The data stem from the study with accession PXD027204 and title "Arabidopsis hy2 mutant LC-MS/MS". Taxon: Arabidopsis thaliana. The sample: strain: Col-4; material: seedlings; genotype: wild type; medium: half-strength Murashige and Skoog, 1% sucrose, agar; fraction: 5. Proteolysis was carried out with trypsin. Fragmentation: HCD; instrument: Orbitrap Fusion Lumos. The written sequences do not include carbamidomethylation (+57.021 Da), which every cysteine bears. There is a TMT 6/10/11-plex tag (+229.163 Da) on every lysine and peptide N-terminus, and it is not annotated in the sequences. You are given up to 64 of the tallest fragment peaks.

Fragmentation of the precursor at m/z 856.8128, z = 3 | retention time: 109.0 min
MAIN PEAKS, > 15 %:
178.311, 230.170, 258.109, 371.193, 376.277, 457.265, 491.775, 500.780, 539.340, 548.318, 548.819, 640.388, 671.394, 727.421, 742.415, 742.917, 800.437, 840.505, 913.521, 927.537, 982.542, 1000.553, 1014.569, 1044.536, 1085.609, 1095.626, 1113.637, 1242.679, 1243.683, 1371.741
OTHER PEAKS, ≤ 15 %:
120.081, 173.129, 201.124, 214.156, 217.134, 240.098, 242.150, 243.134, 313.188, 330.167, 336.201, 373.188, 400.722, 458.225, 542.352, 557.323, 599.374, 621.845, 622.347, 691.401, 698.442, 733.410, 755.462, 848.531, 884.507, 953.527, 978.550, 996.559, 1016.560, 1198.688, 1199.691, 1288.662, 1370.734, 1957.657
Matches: {"VGGVEELSIEQLASSISTYK": "secure"}
Modifications: only the fixed ones
Chemical formula: C108[13C]8H192N24[15N]2O38
Precursor error: +2.6 ppm
Matched intensity: 66%
Residues whose order the peaks leave open: V1-V4
Ions assigned: 173.129 is internal LS-CO | 201.124 is internal LS | 214.156 is internal QL-CO | 230.170 is tag ion | 240.098 is internal EQ-H2O | 242.150 is internal QL | 243.134 is internal EL | 258.109 is internal EQ | 313.188 is internal QLA | 330.167 is internal ELS | 371.193 is internal IEQ | 376.277 is y1 | 458.225 is internal SIEQ | 539.340 is y2 | 542.352 is b4 | 640.388 is y3 | 671.394 is b5 | 727.421 is y4 | 800.437 is b6 | 840.505 is y5 | 913.521 is b7 | 927.537 is y6 | 982.542 is b8-H2O | 996.559 is y7-H2O | 1000.553 is b8 | 1014.569 is y7 | 1085.609 is y8 | 1095.626 is b9-H2O | 1113.637 is b9 | 1198.688 is y9 | 1242.679 is b10 | 1243.683 is b10 iso1 | 1370.734 is b11 | 1371.741 is b11 iso1